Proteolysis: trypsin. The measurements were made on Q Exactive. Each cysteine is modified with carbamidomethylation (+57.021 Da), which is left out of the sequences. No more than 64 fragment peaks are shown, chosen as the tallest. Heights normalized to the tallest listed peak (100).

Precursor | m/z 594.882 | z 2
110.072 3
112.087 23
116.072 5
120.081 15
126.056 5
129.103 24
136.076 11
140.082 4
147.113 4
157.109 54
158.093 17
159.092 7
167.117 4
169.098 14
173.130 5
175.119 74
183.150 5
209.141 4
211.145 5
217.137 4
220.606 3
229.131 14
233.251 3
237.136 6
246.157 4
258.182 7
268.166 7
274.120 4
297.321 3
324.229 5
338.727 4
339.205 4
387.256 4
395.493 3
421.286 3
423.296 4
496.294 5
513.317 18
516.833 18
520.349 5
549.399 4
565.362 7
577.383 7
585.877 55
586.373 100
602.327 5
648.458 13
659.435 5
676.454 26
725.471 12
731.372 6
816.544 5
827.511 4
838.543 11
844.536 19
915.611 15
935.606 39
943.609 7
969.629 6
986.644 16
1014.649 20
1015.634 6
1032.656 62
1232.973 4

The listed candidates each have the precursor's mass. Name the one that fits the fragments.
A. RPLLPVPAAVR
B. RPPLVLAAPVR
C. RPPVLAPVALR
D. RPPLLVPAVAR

Choice D (RPPLLVPAVAR).

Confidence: confident, 99%
Fragment matches: {"imm(R-NH3)": 112.087, "y1-H2O": 157.109, "y1-NH3": 158.093, "int(PA)": 169.098, "y1": 175.119, "int(PL-CO)": 183.150, "int(PL)": 211.145, "y2-NH3": 229.131, "b2-NH3": 237.136, "y2": 246.157, "int(VPA)": 268.166, "int(PLL)": 324.229, "b6++": 338.727, "int(PAVA)": 339.205, "b7++": 387.256, "int(PLLV)": 423.296, "y5-NH3": 496.294, "y5": 513.317, "y10++": 516.833, "int(PPLLV)": 520.349, "b5": 577.383, "p-H2O++": 585.877, "p-NH3++": 586.373, "a6": 648.458, "b6": 676.454, "y7": 725.471, "a8": 816.544, "b8-NH3": 827.511, "y8": 838.543, "b8": 844.536, "a9": 915.611, "y9": 935.606, "b9": 943.609, "b10": 1014.649, "y10-NH3": 1015.634, "y10": 1032.656}